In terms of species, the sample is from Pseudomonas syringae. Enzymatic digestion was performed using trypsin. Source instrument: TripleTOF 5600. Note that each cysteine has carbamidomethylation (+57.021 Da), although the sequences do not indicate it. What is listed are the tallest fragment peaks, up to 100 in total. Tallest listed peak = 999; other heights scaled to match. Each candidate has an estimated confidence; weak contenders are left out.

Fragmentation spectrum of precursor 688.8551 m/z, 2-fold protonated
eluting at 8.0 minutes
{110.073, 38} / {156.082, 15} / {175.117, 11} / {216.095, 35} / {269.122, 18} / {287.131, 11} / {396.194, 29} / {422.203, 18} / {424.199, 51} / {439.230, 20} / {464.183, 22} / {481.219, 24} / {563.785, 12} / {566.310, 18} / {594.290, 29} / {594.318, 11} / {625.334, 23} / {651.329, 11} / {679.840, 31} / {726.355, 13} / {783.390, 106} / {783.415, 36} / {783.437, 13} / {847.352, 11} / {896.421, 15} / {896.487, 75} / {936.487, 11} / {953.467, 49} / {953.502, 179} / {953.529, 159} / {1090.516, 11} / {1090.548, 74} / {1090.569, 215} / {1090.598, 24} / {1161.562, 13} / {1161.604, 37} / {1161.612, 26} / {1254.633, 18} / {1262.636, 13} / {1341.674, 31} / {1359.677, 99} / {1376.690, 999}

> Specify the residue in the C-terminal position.
Arginine (R).

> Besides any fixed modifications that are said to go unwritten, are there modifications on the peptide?
No, there is none to report.

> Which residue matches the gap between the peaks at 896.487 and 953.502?
Observed 57.015, residue mass 57.021, matched to glycine (G).

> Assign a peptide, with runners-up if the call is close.
NTAHGLGTSVTYR [confident]

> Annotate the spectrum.
175.117 -> y(1), 439.230 -> y(3), 625.334 -> y(5), 783.390 -> y(7), 896.487 -> y(8), 953.502 -> y(9), 1090.569 -> y(10), 1161.604 -> y(11), 1262.636 -> y(12), 216.095 -> b(2), 287.131 -> b(3), 424.199 -> b(4), 481.219 -> b(5), 594.290 -> b(6), 651.329 -> b(7), 422.203 -> y(3)-NH3, 936.487 -> y(9)-NH3, 269.122 -> b(3)-H2O, 464.183 -> b(5)-NH3, 679.840 -> parent-H2O^2, 1376.690 -> parent, 110.073 -> imm(H)

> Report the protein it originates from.
Transporter (GIV53_04365, A0A9Q4A1S7), residues 414 to 426; number of other genes with the same peptide: 5.